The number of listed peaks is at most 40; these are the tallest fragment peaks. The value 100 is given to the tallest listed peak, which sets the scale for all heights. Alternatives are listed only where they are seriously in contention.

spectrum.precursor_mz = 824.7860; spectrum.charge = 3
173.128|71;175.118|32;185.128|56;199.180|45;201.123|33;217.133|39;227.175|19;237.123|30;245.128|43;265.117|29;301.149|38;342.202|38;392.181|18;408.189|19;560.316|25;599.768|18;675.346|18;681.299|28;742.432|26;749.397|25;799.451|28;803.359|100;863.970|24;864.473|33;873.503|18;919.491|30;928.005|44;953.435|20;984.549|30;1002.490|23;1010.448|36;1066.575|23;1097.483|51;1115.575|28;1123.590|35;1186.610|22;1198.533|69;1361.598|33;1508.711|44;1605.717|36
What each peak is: y1 at 175.12, a2 at 199.18, b2 at 227.18, b3 at 342.20, int(LDY) at 392.18, y13^2 at 742.43, y19^3 at 749.40, y14^2 at 799.45, y15^2 at 863.97, y15^2 iso1 at 864.47, y16-17^2 at 919.49, y16^2 at 928.01, y17^2 at 984.55, y19^2 at 1123.59
Best match: LLDYLQENPKGLDTLVESIRR
P(correct): 90%
PTMs: none; Molecular formula: C109H182N30O35; Bond coverage: 8 of 20; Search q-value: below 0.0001; From protein: B-cell lymphoma/leukemia 10 (BCL10, O95999); Residues: 68-88; Stretches of unproven order: P9-R20

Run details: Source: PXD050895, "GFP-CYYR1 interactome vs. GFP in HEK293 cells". Sampled organism(s): Homo sapiens. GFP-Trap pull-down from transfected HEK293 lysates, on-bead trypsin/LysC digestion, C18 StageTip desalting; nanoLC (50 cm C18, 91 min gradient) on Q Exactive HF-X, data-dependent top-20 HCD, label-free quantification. Experimental condition: strain: HEK293; material: cell lysate; extract: GFP-Trap affinity pull-down. Enzyme: trypsin. Instrument: Q Exactive HF-X, HCD.